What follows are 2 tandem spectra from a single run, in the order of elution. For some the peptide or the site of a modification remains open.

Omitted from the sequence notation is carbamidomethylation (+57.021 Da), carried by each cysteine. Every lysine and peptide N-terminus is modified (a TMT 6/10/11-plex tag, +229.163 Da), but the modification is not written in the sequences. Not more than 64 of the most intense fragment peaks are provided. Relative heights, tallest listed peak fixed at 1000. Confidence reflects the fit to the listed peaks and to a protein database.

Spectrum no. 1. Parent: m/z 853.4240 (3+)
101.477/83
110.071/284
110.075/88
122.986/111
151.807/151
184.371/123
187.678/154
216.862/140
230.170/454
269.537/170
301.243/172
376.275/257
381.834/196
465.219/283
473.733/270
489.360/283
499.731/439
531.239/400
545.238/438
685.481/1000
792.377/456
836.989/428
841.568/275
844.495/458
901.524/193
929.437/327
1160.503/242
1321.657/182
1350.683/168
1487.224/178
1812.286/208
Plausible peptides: unassigned

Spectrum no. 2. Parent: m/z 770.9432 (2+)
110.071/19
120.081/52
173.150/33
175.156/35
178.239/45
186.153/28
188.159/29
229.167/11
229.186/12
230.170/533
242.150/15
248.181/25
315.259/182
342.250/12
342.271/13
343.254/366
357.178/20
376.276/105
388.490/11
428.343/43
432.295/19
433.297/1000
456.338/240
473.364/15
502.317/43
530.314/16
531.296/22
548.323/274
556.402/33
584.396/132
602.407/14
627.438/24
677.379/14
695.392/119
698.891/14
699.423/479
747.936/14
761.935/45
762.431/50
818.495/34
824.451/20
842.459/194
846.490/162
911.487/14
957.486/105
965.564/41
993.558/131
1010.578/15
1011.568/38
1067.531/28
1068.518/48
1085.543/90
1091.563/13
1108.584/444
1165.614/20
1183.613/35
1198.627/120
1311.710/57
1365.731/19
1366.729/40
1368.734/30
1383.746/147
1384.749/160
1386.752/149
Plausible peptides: unidentified

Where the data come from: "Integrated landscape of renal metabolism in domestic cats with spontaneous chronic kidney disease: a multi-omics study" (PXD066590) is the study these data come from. organism=Felis catus. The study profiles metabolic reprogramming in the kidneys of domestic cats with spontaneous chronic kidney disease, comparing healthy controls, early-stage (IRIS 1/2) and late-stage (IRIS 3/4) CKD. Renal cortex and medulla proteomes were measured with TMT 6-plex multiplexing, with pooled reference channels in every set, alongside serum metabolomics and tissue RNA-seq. Conditions of this sample: material: kidney medulla. Proteins were cut into peptides with trypsin. Source instrument: Orbitrap Fusion Lumos.